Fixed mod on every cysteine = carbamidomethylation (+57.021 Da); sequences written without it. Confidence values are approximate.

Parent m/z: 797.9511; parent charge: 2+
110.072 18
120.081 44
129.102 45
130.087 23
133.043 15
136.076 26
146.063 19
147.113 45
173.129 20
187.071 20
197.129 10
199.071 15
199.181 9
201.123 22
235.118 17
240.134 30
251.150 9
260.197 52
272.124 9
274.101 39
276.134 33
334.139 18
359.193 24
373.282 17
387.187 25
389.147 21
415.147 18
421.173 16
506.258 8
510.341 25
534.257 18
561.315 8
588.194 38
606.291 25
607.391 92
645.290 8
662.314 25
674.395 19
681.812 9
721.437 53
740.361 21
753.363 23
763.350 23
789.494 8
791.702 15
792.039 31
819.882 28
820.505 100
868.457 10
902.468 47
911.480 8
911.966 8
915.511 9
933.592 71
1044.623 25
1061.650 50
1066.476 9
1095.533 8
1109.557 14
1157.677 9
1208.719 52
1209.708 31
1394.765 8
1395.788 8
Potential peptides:
#1 LSGEFQIVNPHLLK 99%
PTMs: none | Molecular formula: C74H119N19O20 | Calculated monoisotopic mass: 1593.8879 Da | Precursor error: -0.1 ppm | Intensity explained: 66% | Taxon: Homo sapiens | Residues the ladder does not order: L1-S2, G3-E4
Identified fragments: 110.072 (imm H), 120.081 (imm F), 129.102 (y1-H2O), 130.087 (y1-NH3), 147.113 (y1), 173.129 (a2), 187.071 (internal GE), 201.123 (b2), 235.118 (internal PH), 240.134 (b3-H2O), 251.150 (internal HL), 260.197 (y2), 274.101 (internal SGE), 276.134 (internal FQ), 334.139 (internal GEF), 359.193 (a4), 373.282 (y3), 387.187 (b4), 421.173 (internal SGEF), 506.258 (a5), 510.341 (y4), 534.257 (b5), 607.391 (y5), 645.290 (b6-NH3), 662.314 (b6), 721.437 (y6), 820.505 (y7), 933.592 (y8), 1044.623 (y9-NH3), 1061.650 (y9), 1208.719 (y10), 1394.765 (y12)

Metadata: The specimen is from Homo sapiens. The sample: run type: fraction series; strain: Hep3B; material: cells; health: hepatocellular carcinoma; method: Q Exactive, data-dependent LC-MS/MS; fraction: fraction 13. The experiment used HCD for fragmentation.